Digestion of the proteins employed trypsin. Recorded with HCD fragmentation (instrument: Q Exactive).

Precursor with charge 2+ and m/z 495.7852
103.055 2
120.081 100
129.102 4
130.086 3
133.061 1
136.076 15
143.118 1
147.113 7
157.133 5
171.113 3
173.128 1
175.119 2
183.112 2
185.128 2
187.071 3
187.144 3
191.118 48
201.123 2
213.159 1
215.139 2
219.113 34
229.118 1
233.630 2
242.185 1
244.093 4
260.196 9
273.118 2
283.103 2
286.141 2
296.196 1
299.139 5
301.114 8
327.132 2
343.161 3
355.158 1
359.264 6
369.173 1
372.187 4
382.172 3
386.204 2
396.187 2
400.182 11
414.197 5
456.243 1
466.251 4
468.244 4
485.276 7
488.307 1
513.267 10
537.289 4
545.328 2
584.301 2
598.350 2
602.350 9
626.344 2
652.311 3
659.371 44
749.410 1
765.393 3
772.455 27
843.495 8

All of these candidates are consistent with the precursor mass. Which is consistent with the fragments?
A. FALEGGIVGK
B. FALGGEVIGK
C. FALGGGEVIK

C; FALGGGEVIK. Series b and y, matched ions: 5 for A, 7 for B and 10 for C.

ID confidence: confident
Identified fragments: 120.081 is imm. F | 129.102 is y1-H2O | 130.086 is y1-NH3 | 143.118 is internal LG-CO | 147.113 is y1 | 157.133 is internal AL-CO | 171.113 is internal LG | 185.128 is internal AL | 187.071 is internal GE | 191.118 is a2 | 201.123 is internal EV-CO | 213.159 is internal VI | 219.113 is b2 | 229.118 is internal EV | 242.185 is y2-H2O | 244.093 is internal GGE | 260.196 is y2 | 286.141 is internal GEV | 301.114 is internal GGGE | 343.161 is internal GGEV | 359.264 is y3 | 488.307 is y4 | 545.328 is y5 | 602.350 is y6 | 659.371 is y7 | 772.455 is y8 | 843.495 is y9